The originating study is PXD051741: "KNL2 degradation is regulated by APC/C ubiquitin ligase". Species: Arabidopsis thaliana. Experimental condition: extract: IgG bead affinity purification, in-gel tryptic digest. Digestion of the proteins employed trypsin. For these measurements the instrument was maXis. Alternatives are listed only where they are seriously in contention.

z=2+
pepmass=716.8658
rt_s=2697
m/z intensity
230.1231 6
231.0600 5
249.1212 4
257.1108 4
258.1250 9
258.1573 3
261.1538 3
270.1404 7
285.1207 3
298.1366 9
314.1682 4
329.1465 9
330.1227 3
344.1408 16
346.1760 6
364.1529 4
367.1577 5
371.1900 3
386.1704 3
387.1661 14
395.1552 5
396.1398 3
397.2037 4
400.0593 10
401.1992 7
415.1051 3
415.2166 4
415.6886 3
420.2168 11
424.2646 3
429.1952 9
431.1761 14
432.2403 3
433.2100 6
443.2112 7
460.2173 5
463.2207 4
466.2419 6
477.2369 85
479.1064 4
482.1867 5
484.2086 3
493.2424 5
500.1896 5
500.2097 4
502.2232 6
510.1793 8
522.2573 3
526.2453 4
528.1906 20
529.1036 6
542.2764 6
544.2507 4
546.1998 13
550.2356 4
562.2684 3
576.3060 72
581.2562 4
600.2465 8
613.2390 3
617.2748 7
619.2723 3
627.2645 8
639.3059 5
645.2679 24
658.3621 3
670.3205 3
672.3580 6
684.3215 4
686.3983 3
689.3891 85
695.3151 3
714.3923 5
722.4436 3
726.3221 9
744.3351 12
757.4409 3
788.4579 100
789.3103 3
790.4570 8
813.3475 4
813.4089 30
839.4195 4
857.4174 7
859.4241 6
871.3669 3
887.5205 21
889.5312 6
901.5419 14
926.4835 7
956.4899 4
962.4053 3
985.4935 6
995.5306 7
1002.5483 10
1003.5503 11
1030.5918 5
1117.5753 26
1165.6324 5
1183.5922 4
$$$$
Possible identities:
- N(deam)SIDDVVLVGGSTR [confident, 99%]
Modifications: deamidation on N1; Theoretical neutral mass: 1431.7205 Da; Cleavages seen: 8 of 13; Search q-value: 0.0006; Source protein: Heat shock 70 kDa protein 3 (HSP70-3, O65719); Protein positions: 335-348
Peaks accounted for:
| m/z | ion |
|---|---|
| 231.0600 | int DD |
| 258.1573 | y2-H2O |
| 298.1366 | b3-H2O |
| 314.1682 | int DVV |
| 344.1408 | int IDD |
| 420.2168 | y4 |
| 429.1952 | int DDVV |
| 431.1761 | b4 |
| 443.2112 | int IDDV |
| 477.2369 | y5 |
| 528.1906 | b5-H2O |
| 546.1998 | b5 |
| 576.3060 | y6 |
| 617.2748 | a6 |
| 645.2679 | b6 |
| 672.3580 | y7-NH3 |
| 689.3891 | y7 |
| 726.3221 | b7-H2O |
| 744.3351 | b7 |
| 788.4579 | y8 |
| 857.4174 | b8 |
| 887.5205 | y9 |
| 956.4899 | b9 |
| 1002.5483 | y10 |
| 1003.5503 | y10 M+1 |
| 1117.5753 | y11 |